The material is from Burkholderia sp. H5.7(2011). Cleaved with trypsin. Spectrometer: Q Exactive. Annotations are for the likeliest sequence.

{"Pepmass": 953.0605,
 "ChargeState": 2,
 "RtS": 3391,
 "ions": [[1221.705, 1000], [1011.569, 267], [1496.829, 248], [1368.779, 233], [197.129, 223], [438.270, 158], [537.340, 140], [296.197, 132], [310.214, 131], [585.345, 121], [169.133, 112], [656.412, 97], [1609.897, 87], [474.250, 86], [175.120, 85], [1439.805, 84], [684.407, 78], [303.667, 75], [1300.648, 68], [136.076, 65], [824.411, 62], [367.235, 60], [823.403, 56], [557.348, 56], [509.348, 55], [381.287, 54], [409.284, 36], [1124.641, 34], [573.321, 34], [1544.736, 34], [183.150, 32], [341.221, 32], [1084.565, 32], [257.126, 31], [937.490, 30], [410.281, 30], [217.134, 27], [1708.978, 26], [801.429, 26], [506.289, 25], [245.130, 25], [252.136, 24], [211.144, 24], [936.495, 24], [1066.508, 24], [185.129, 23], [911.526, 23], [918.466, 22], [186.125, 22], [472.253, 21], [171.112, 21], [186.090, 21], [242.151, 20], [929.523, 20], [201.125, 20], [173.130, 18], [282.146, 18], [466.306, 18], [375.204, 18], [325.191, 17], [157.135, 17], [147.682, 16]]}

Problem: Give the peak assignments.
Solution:
175.12  y1 +R
474.25  y4 +PMA
573.32  y5 +V
801.43  y7 +EV
1011.57  y9 +PI
506.29  y9^2+
1124.64  y10 +L
1221.71  y11 +P
1368.78  y12 +F
1439.81  y13 +A
1496.83  y14 +G
1609.90  y15 +L
1708.98  y16 +V
197.13  b2 +VP
296.20  b3 +V
409.28  b4 +L
466.31  b5 +G
537.34  b6 +A
684.41  b7 +F
169.13  a2
381.29  a4
509.35  a6
656.41  a7
171.11  int. LG
183.15  int. PL-28
211.14  int. PL
217.13  int. FP-28
242.15  int. LGA
245.13  int. FP
310.21  int. PVL
341.22  int. VLGA
367.24  int. PVLG
438.27  int. PVLGA
585.35  int. PVLGAF

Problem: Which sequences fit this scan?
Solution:
- VPVLGAFPLPIEVVPMAR - confident, 99%

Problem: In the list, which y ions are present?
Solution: y1, y4, y5, y7, y9, y10, y11, y12, y13, y14, y15 and y16.

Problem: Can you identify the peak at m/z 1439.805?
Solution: m/z 1439.805 is labelled y13, which refers to the last 13 residues (AFPLPIEVVPMAR), charge 1+.

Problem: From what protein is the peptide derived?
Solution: Ribose-5-phosphate isomerase A (rpiA, A0AAE8NDN0, Burkholderia cepacia), residues 166 to 183; the same sequence is also encoded elsewhere (other genes: 1).

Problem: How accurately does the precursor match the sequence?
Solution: The theoretical value, m/z 953.0552, yields a relative error of +5.6 ppm.